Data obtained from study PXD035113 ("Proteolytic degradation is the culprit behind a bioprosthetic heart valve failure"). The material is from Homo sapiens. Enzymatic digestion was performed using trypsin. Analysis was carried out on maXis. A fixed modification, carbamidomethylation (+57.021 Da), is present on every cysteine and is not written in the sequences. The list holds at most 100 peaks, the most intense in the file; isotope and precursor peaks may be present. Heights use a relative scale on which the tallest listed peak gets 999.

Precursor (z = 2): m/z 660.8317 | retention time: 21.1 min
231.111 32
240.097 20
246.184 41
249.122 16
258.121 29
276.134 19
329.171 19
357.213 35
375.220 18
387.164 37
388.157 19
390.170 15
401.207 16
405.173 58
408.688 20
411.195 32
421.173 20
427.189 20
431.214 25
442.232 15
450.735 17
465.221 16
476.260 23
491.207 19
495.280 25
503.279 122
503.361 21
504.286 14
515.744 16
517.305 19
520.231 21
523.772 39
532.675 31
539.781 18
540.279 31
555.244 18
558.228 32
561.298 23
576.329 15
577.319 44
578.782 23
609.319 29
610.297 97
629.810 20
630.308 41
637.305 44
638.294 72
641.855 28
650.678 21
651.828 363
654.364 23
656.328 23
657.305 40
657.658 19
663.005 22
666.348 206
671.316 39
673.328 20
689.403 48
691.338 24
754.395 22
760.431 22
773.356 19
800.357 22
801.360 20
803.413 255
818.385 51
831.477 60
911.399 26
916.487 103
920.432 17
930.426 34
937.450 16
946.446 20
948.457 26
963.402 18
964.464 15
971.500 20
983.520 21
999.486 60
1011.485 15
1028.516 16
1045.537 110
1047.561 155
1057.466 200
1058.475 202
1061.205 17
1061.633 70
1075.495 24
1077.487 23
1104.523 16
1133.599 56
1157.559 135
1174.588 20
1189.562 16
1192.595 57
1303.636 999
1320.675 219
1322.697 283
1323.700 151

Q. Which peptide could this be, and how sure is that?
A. QFELHYQEVK
Confidence: very strong, 99%

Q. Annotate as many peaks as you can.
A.
m/z 246.184: y2
m/z 375.220: y3
m/z 503.279: y4
m/z 666.348: y5
m/z 803.413: y6
m/z 916.487: y7
m/z 1045.537: y8
m/z 1192.595: y9
m/z 276.134: b2
m/z 405.173: b3
m/z 818.385: b6
m/z 946.446: b7
m/z 1075.495: b8
m/z 357.213: y3-H2O
m/z 1028.516: y8-NH3
m/z 1174.588: y9-H2O
m/z 258.121: b2-H2O
m/z 387.164: b3-H2O
m/z 388.157: b3-NH3
m/z 637.305: b5-H2O
m/z 638.294: b5-NH3
m/z 800.357: b6-H2O
m/z 465.221: b7-NH3 2+
m/z 1057.466: b8-H2O
m/z 1058.475: b8-NH3
m/z 578.782: b9-H2O 2+
m/z 651.828: precursor-H2O 2+
m/z 421.173: internal YQE
m/z 558.228: internal HYQE
m/z 504.286: y4 isotope
m/z 801.360: b6-H2O isotope